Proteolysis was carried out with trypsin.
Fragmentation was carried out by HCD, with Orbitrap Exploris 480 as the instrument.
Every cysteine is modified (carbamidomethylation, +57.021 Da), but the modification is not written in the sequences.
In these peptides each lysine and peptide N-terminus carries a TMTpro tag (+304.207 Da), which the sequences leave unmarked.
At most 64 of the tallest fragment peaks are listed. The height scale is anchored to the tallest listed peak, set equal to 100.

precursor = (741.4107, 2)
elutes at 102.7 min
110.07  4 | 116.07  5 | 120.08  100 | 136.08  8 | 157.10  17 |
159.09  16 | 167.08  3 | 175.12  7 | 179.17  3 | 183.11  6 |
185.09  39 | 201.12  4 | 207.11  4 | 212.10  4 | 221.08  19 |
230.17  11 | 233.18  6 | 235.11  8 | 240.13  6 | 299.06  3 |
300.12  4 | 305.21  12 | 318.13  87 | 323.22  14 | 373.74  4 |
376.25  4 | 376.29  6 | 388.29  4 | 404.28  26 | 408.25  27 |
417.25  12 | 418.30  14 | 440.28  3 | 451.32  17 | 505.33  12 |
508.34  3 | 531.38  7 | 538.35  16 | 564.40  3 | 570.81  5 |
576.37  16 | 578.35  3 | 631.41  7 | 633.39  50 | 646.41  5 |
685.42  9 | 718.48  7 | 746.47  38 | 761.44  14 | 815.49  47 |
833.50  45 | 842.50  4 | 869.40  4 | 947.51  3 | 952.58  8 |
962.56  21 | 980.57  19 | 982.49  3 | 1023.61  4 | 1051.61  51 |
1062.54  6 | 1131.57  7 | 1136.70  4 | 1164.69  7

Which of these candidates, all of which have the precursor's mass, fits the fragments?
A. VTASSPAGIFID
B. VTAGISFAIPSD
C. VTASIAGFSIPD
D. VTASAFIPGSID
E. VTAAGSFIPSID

B, which is VTAGISFAIPSD. Matching b and y ions: 3 for A, 11 for B, 4 for C, 3 for D and 4 for E.

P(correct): 99%
Fragment matches:
mz,ion
120.08,Imm-F
157.10,internal-PS-CO
167.08,internal-PS-H2O
183.11,internal-IS-H2O
185.09,internal-PS
201.12,internal-IS
207.11,internal-SF-CO
221.08,y2
235.11,internal-SF
300.12,y3-H2O
305.21,whole tag
318.13,y3
376.29,a1
404.28,b1
505.33,b2
576.37,b3
633.39,b4
718.48,a5
746.47,b5
815.49,b6-H2O
833.50,b6
952.58,a7
962.56,b7-H2O
980.57,b7
1023.61,a8
1051.61,b8
1136.70,a9
1164.69,b9